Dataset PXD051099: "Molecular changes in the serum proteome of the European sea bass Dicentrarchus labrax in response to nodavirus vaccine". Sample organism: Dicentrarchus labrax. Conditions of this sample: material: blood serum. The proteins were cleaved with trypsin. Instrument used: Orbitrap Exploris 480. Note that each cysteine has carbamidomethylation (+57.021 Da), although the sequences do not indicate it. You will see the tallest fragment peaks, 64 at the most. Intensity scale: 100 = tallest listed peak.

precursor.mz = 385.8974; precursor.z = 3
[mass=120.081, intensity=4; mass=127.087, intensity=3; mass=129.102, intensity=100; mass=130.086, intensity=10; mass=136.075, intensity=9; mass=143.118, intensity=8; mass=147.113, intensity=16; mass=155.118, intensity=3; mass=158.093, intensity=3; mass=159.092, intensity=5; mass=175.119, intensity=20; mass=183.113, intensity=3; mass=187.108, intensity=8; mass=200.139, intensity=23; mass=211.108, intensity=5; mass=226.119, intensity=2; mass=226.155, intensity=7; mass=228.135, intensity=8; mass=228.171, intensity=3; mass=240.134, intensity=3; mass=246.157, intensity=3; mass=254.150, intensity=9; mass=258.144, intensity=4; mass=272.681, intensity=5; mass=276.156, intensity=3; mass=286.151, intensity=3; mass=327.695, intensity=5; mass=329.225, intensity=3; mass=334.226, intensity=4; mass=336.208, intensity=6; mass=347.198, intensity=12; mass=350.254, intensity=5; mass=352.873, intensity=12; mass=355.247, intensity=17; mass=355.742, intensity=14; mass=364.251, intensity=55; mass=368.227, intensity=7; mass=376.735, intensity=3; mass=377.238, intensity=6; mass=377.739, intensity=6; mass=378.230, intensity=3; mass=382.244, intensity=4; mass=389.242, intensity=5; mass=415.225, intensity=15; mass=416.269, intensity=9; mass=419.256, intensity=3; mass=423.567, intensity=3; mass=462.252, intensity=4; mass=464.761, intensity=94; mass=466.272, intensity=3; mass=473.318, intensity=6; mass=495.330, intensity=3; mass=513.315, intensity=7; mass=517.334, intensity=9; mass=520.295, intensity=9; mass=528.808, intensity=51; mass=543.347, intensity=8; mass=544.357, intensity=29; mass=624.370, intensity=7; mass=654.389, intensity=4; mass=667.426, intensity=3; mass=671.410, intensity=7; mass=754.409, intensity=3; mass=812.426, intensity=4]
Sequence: VKVCRPLQR (0.99)
PTMs: only the fixed ones | Molecular formula: C49H90N18O12S | Calculated mass: 1154.6706 Da | Precursor error: -0.2 ppm | Bond coverage: 5 of 8 | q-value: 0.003 | Neutral mass: 1154.670 Da | Stretches of unproven order: C4-R5, P6-Q8
Annotation: 155.118: b(3)-H2O(2+), 158.093: y(1)-NH3, 175.119: y(1), 228.171: b(2), 286.151: y(2)-NH3, 352.873: y(8)(3+), 415.225: y(6)(2+), 464.761: y(7)(2+), 513.315: y(4), 520.295: y(8)-NH3(2+), 528.808: y(8)(2+), 812.426: y(6)-NH3